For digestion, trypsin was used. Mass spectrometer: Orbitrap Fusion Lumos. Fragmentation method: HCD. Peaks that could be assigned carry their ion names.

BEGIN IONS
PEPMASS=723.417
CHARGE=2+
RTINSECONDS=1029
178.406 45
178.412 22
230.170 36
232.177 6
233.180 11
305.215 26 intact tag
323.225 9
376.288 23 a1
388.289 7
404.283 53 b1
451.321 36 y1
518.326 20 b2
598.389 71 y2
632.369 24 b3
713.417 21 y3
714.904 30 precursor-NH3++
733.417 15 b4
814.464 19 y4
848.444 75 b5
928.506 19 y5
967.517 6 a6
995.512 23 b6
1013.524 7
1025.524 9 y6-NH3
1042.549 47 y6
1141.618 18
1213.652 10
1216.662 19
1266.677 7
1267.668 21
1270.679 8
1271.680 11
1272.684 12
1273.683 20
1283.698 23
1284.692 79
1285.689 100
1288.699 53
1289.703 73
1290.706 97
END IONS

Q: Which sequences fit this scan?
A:
- (tmtpro)-VNNTDFK(tmtpro), 99%

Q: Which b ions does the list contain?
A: b1, b2, b3, b4, b5 and b6.

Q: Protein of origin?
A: Casein kinase II subunit alpha (CSNK2A1, P68400), residues 116 to 122; the same sequence is also encoded elsewhere (other genes: 1).